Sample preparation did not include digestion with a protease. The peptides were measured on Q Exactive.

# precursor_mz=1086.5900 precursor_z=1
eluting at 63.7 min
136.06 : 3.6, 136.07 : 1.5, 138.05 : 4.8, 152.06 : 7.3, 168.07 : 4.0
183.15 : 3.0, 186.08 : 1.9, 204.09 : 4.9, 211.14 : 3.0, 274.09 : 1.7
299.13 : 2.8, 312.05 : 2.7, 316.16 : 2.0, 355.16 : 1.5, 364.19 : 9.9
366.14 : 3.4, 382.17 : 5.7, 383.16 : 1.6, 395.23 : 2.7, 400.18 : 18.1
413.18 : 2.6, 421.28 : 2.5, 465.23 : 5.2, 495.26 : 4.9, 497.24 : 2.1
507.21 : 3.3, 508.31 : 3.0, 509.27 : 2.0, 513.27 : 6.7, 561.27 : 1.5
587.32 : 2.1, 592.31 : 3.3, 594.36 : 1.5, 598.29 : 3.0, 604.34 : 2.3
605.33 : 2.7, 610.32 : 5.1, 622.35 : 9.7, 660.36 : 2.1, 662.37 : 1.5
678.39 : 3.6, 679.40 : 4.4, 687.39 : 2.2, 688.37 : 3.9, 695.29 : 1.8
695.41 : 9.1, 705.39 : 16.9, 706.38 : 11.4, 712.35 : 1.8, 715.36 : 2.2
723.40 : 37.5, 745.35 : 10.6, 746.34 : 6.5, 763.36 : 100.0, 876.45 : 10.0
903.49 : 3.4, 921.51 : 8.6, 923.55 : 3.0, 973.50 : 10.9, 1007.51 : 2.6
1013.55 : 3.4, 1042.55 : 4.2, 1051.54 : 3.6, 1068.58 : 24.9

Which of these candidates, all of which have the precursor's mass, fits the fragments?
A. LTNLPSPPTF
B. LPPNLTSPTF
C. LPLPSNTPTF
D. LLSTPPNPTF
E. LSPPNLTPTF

C
Matches (b and y ions) = 4 for A, 6 for B, 11 for C, 4 for D and 8 for E.

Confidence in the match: 99%
Labelled peaks: a2 183.15 | b2 211.14 | internal-PSN 299.13 | y3 364.19 | internal-PLPS 395.23 | internal-PSNT 400.18 | b4 421.28 | y4 465.23 | b5 508.31 | internal-PLPSN 509.27 | y5-H2O 561.27 | a6 594.36 | internal-PSNTPT 598.29 | b6-H2O 604.34 | b6-NH3 605.33 | internal-PLPSNT 610.32 | b6 622.35 | a7 695.41 | b7-H2O 705.39 | b7-NH3 706.38 | b7 723.40 | y7-H2O 745.35 | y7-NH3 746.34 | y7 763.36 | y8 876.45 | b9-H2O 903.49 | b9 921.51 | y9 973.50 | precursor-H2O 1068.58